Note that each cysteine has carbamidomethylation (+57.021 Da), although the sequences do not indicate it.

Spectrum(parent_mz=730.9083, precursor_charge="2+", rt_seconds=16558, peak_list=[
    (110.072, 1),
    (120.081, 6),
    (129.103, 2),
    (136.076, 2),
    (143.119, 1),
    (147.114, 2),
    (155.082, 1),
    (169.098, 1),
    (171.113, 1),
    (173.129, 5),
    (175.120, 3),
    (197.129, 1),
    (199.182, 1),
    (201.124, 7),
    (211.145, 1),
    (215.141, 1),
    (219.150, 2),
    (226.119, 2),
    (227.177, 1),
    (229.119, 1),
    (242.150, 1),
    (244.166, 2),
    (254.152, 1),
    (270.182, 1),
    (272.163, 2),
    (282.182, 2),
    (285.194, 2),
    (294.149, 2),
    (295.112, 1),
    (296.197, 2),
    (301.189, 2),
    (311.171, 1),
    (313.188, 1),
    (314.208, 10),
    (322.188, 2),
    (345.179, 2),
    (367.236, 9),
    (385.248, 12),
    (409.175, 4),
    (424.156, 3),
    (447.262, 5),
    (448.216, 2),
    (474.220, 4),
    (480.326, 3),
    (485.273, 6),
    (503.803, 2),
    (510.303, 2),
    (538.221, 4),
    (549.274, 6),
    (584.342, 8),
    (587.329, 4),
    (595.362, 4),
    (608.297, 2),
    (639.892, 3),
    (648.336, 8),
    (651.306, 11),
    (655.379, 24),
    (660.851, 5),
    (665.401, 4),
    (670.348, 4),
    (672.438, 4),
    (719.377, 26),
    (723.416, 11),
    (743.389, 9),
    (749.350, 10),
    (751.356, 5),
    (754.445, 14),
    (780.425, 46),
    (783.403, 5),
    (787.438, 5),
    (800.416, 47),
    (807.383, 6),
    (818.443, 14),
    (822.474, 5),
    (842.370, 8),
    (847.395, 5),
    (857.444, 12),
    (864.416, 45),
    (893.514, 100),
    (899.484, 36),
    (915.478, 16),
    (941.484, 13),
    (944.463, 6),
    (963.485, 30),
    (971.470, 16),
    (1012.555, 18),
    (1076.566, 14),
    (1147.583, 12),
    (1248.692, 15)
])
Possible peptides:
1) SILALVGGVLEDM(ox)K | 0.99
Explained intensity: 34% | Cleavages seen: 11 of 13 | Neutral mass: 1459.802 Da
Peak identities: 147.114 y_1, 294.149 y_2, 409.175 y_3, 538.221 y_4, 651.306 y_5, 807.383 y_7, 864.416 y_8, 963.485 y_9, 1076.566 y_10, 201.124 b_2, 314.208 b_3, 385.248 b_4, 129.103 y_1-H2O, 345.179 y_3-CH4SO, 474.220 y_4-CH4SO, 800.416 y_8-CH4SO, 847.395 y_8-NH3, 899.484 y_9-CH4SO, 296.197 b_3-H2O, 367.236 b_4-H2O, 480.326 b_5-H2O, 173.129 a_2, 270.182 int(LVG), 313.188 int(VGGV)

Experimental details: Species in the dataset: Homo sapiens and Toxoplasma gondii RH. Recorded for this sample: strain: RH AP2XII-1 mAID / AP2XI-2 mAID; material: infected human foreskin fibroblast cells; genotype: AP2XII-1 and AP2XI-2 conditional double knockdown (auxin-inducible degron); treatment: indole-3-acetic acid (AP2 depletion); time: 48 h; medium: DMEM with 10% fetal bovine serum. Digestion: trypsin. Mass spectrometer: Q Exactive HF.